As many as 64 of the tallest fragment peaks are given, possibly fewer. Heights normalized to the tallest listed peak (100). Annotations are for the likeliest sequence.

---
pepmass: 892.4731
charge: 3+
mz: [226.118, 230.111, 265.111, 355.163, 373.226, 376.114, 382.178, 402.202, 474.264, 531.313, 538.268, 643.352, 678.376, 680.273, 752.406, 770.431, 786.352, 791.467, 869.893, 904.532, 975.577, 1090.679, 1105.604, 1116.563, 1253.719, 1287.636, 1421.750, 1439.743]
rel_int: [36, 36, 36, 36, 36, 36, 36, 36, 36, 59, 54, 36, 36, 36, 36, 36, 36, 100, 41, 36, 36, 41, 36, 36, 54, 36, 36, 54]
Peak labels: 230.111 b2, 355.163 internal PQE, 373.226 y3, 402.202 b4, 474.264 y4, 678.376 y6, 752.406 b8-H2O, 904.532 y8, 975.577 y9
Matches:
1) TQTAPVATPQELANYDAIIFGTPTR: 90%
PTMs: none
Calculated monoisotopic mass: 2674.3602 Da
Bond coverage: 7 of 24
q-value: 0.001
Neutral mass: 2674.397 Da

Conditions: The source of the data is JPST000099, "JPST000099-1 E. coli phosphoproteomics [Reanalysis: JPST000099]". This sample is of Escherichia coli origin. The protease here was trypsin. What were the spectra measured on? TripleTOF 5600.